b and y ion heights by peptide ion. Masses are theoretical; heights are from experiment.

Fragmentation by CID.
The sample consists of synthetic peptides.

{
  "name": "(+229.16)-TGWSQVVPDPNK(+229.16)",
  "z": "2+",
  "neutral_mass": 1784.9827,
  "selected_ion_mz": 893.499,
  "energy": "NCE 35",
  "mz": [331.218, 376.276, 388.239, 490.319, 574.319, 587.371, 661.351, 702.398, 789.409, 799.451, 987.546, 997.588, 1199.626, 1212.679],
  "intensity": [10, 80, 10, 20, 40, 1000, 30, 10, 170, 230, 360, 20, 720, 20],
  "label": ["b1", "y1", "b2", "y2", "b3", "y3", "b4", "y4", "b5", "y5", "b7", "y7", "b9", "y9"]
}

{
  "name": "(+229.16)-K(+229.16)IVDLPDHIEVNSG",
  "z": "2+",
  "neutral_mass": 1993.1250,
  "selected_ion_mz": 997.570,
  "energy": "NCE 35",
  "mz": [587.428, 618.309, 620.389, 688.919, 700.512, 704.359, 745.461, 755.368, 799.581, 809.982, 859.516, 870.395, 914.608, 916.538, 960.054, 967.448, 1027.692, 1080.532, 1124.744, 1195.559, 1239.771, 1294.627, 1376.830, 1407.711, 1489.914],
  "intensity": [80, 10, 320, 630, 60, 10, 400, 160, 80, 750, 620, 20, 1000, 530, 240, 200, 300, 350, 10, 30, 360, 20, 70, 30, 30],
  "label": ["b1", "y6", "b7^2", "b8^2", "b2", "y13^2", "b9^2", "y7", "b3", "b10^2", "b11^2", "y8", "b4", "b12^2", "b13^2", "y9", "b5", "y10", "b6", "y11", "b7", "y12", "b8", "y13", "b9"]
}

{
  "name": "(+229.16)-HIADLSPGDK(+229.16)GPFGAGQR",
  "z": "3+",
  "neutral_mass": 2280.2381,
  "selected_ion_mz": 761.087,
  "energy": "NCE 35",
  "mz": [366.693, 367.229, 431.236, 433.750, 480.313, 488.258, 551.350, 568.301, 573.833, 631.346, 659.857, 666.377, 708.383, 732.379, 746.930, 775.441, 779.461, 789.400, 808.441, 823.967, 865.955, 866.493, 897.501, 901.473, 926.012, 958.015, 961.530, 963.546, 990.041, 1020.568, 1054.070, 1135.594, 1146.658, 1415.759],
  "intensity": [21, 167, 21, 21, 104, 42, 62, 42, 688, 104, 62, 583, 333, 146, 250, 62, 83, 104, 1000, 21, 104, 167, 62, 354, 21, 375, 62, 83, 83, 62, 208, 208, 104, 42],
  "label": ["y7^2", "b1", "y4", "b6^2", "b2", "y5", "b3", "b9^2", "y9^2", "y10^2", "y11^2", "b4", "y12^2", "y7", "b10^2", "b11^2", "b5", "y8", "y14^2", "b12^2", "y15^2", "b6", "b13^2", "y16^2", "b14^2", "y17^2", "b15^2", "b7", "b16^2", "b8", "b17^2", "b9", "y9", "y12"]
}

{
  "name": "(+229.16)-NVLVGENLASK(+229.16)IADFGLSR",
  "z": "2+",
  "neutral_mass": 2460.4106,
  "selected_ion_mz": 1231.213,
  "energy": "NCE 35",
  "mz": [375.235, 432.257, 443.282, 556.366, 579.325, 618.369, 655.434, 694.352, 712.456, 765.389, 792.480, 810.967, 841.498, 849.022, 875.488, 878.473, 884.540, 903.999, 942.054, 953.533, 955.541, 1015.588, 1044.099, 1059.610, 1068.625, 1100.641, 1139.662, 1144.157, 1322.763, 1393.800, 1506.884, 1583.952, 1620.927, 1697.036, 1768.073, 1806.991, 1883.100, 1906.060],
  "intensity": [10, 40, 160, 310, 1000, 20, 240, 100, 20, 150, 30, 140, 210, 40, 50, 210, 70, 60, 270, 70, 120, 90, 40, 80, 120, 120, 190, 380, 210, 240, 10, 140, 150, 80, 60, 370, 710, 170],
  "label": ["y3", "y4", "b2", "b3", "y5", "y9^2", "b4", "y6", "b5", "y7", "b11^2", "y13^2", "b6", "b12^2", "y14^2", "y8", "b13^2", "y15^2", "b14^2", "y16^2", "b7", "b15^2", "b16^2", "y18^2", "b8", "b17^2", "b9", "b18^2", "y10", "y11", "y12", "b11", "y13", "b12", "b13", "y15", "b14", "y16"]
}

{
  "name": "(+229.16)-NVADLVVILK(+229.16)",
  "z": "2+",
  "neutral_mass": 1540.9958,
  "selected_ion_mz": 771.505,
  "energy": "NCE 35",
  "mz": [344.213, 376.276, 443.282, 489.360, 514.319, 514.849, 602.444, 629.346, 701.512, 742.430, 800.581, 841.498, 913.665, 940.567, 1028.692, 1053.651, 1099.729, 1166.735, 1198.797],
  "intensity": [190, 290, 210, 400, 120, 30, 420, 1000, 500, 410, 260, 570, 690, 500, 180, 300, 330, 150, 100],
  "label": ["b1", "y1", "b2", "y2", "b3", "y7^2", "y3", "b4", "y4", "b5", "y5", "b6", "y6", "b7", "y7", "b8", "y8", "b9", "y9"]
}

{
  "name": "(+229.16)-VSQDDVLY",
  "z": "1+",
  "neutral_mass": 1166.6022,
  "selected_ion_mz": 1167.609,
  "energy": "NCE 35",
  "mz": [329.239, 416.271, 544.329, 659.356, 774.383, 873.452, 986.536],
  "intensity": [10, 20, 40, 300, 1000, 630, 810],
  "label": ["b1", "b2", "b3", "b4", "b5", "b6", "b7"]
}

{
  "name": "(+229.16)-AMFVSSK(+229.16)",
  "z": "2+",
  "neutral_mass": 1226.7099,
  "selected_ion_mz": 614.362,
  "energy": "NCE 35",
  "mz": [301.207, 376.276, 432.248, 463.308, 464.262, 550.340, 579.316, 649.408, 678.385, 765.417, 796.477, 852.449, 927.517],
  "intensity": [440, 220, 550, 210, 60, 1000, 690, 580, 500, 190, 650, 90, 600],
  "label": ["b1", "y1", "b2", "y2", "y6^2", "y3", "b3", "y4", "b4", "b5", "y5", "b6", "y6"]
}

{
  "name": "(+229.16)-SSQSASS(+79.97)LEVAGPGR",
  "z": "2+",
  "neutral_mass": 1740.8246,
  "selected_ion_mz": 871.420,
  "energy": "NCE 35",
  "mz": [317.202, 329.193, 343.185, 386.215, 399.727, 404.234, 457.252, 483.226, 526.742, 532.293, 556.320, 562.261, 605.777, 619.325, 669.806, 685.363, 690.362, 713.322, 777.394, 798.447, 944.392, 965.445, 1052.477, 1057.476, 1123.514, 1186.519, 1210.546, 1285.587, 1338.605, 1356.625, 1413.646, 1425.637, 1510.699, 1567.720],
  "intensity": [80, 80, 60, 300, 100, 70, 440, 110, 100, 270, 600, 110, 230, 320, 520, 570, 520, 250, 870, 1000, 130, 180, 150, 170, 240, 330, 170, 410, 50, 210, 130, 70, 60, 270],
  "label": ["b1", "y3", "y7^2", "y4", "y8^2", "b2", "y5", "y9^2", "y10^2", "b3", "y6", "y11^2", "y12^2", "b4", "y13^2", "y7", "b5", "y14^2", "b6", "y8", "b7", "y9", "y10", "b8", "y11", "b9", "y12", "b10", "y13", "b11", "b12", "y14", "b13", "b14"]
}

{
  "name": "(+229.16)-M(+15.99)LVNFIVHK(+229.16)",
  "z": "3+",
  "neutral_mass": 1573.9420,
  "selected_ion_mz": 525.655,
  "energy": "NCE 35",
  "mz": [257.171, 306.705, 363.247, 376.276, 377.206, 436.781, 490.290, 493.803, 513.335, 589.358, 599.879, 600.344, 612.403, 703.401, 725.487, 850.469, 963.553, 1062.622],
  "intensity": [520, 300, 50, 580, 80, 40, 50, 30, 1000, 70, 10, 130, 680, 310, 50, 440, 220, 180],
  "label": ["y2^2", "y3^2", "y4^2", "y1", "b1", "y5^2", "b2", "y6^2", "y2", "b3", "y8^2", "b8^2", "y3", "b4", "y4", "b5", "b6", "b7"]
}

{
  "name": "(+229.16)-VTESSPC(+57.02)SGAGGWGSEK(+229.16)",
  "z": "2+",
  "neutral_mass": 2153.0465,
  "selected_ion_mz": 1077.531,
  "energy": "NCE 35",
  "mz": [329.239, 376.276, 430.286, 505.318, 559.329, 592.350, 646.361, 649.372, 711.338, 733.393, 754.854, 830.446, 835.451, 862.891, 892.473, 913.415, 949.494, 990.476, 1020.531, 1134.530, 1164.585, 1205.567, 1262.588, 1319.610, 1324.615, 1421.668, 1505.689, 1508.700, 1562.711, 1595.732, 1649.743, 1724.775, 1778.785, 1825.822],
  "intensity": [100, 140, 90, 50, 300, 90, 300, 270, 150, 510, 10, 20, 150, 10, 150, 20, 400, 150, 140, 100, 200, 180, 100, 110, 80, 1000, 100, 170, 50, 260, 40, 50, 120, 180],
  "label": ["b1", "y1", "b2", "y2", "b3", "y3", "b4", "y4", "y12^2", "b5", "y13^2", "b6", "y5", "y15^2", "y6", "y16^2", "y7", "b7", "y8", "b9", "y10", "b10", "b11", "b12", "y11", "y12", "b13", "y13", "b14", "y14", "b15", "y15", "b16", "y16"]
}

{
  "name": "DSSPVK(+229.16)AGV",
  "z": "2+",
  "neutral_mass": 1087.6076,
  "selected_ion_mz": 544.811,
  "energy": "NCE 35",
  "mz": [175.108, 246.145, 387.151, 400.266, 422.242, 443.782, 457.761, 486.219, 487.298, 603.403, 702.471, 799.524, 843.477, 914.514],
  "intensity": [30, 60, 10, 1000, 60, 440, 340, 610, 110, 180, 20, 120, 180, 70],
  "label": ["y2", "y3", "b4", "y6^2", "b6^2", "y7^2", "b7^2", "b5", "y8^2", "y4", "y5", "y6", "b6", "b7"]
}

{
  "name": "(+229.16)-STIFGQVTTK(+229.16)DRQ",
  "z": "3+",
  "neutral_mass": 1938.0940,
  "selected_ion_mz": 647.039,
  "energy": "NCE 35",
  "mz": [303.178, 317.202, 388.235, 418.250, 438.759, 489.283, 531.334, 538.817, 602.846, 631.357, 678.402, 704.891, 735.424, 761.433, 775.462, 811.957, 818.969, 863.482, 876.510, 897.020, 962.551, 977.558, 1063.599, 1076.626, 1261.706, 1408.775],
  "intensity": [260, 20, 10, 70, 30, 30, 180, 30, 30, 50, 100, 110, 50, 140, 30, 140, 1000, 160, 50, 10, 50, 60, 10, 30, 10, 20],
  "label": ["y2", "b1", "y4^2", "b2", "y5^2", "y6^2", "b3", "y7^2", "y8^2", "y9^2", "b4", "y10^2", "b5", "y11^2", "y4", "y12^2", "b11^2", "b6", "y5", "b12^2", "b7", "y6", "b8", "y7", "y9", "y10"]
}

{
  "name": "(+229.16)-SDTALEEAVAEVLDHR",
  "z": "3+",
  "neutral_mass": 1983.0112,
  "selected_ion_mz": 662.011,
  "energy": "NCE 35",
  "mz": [312.178, 320.182, 384.704, 420.222, 427.205, 432.229, 469.756, 505.275, 533.277, 540.289, 569.796, 604.314, 634.318, 639.357, 690.859, 717.398, 768.400, 776.902, 834.415, 839.437, 846.441, 905.457, 938.505, 975.483, 1009.543, 1046.520, 1138.585, 1145.589, 1216.626, 1345.668],
  "intensity": [650, 30, 30, 110, 160, 50, 90, 40, 40, 320, 90, 530, 70, 380, 20, 720, 560, 70, 10, 1000, 370, 120, 290, 200, 90, 370, 40, 130, 30, 20],
  "label": ["y2", "y5^2", "y6^2", "y7^2", "y3", "b2", "y8^2", "y9^2", "b3", "y4", "y10^2", "b4", "y11^2", "y5", "y12^2", "b5", "y6", "y14^2", "y15^2", "y7", "b6", "b15^2", "y8", "b7", "y9", "b8", "y10", "b9", "b10", "b11"]
}